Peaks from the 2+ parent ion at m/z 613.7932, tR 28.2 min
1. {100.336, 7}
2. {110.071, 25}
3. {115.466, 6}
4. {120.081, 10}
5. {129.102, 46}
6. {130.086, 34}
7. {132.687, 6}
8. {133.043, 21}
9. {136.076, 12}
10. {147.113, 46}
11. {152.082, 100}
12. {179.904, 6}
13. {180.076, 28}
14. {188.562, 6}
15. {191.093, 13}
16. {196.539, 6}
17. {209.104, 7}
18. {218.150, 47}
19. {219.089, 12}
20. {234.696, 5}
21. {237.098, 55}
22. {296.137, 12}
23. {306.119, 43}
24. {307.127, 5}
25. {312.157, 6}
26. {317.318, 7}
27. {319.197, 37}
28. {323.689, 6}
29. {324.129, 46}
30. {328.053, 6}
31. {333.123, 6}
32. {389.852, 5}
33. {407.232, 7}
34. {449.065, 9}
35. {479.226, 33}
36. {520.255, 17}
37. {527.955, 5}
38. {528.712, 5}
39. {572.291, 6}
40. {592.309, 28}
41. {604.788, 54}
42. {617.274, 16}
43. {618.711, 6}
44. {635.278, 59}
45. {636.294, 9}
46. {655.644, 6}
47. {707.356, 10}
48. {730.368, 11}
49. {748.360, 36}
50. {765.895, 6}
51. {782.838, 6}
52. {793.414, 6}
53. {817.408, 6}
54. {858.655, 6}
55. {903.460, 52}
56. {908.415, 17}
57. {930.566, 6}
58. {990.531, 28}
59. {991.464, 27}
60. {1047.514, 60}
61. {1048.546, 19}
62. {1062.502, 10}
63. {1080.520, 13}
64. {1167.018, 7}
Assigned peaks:
147.113 y1+
218.150 y2+
319.197 y3+
479.226 y4+
592.309 y5+
903.460 y8+
1047.514 y10+
180.076 b1+
237.098 b2+
324.129 b3+
520.255 b5+
635.278 b6+
748.360 b7+
129.102 y1-H2O+
130.086 y1-NH3+
219.089 b2-H2O+
306.119 b3-H2O+
617.274 b6-H2O+
152.082 a1+
209.104 a2+
296.137 a3+
604.788 precursor-H2O++
312.157 internal-PVD
333.123 internal-C[Carbamidomethyl]TA
110.071 H immonium
133.043 C(cam) immonium
Shortlist:
1) [Acetyl]-HGSPVDIC[Carbamidomethyl]TAK, confident
Modified residues: acetylation on the N-terminus and carbamidomethylation on C8
Chemical formula: C51H83N15O18S
Error: -3.5 ppm
Matched intensity: 73%
Bond coverage: 9 of 10
Protein match: Antithrombin-III (SERPINC1, P01008)
Protein positions: 33-43

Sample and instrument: Species of origin: Homo sapiens. Fragmentation type: HCD.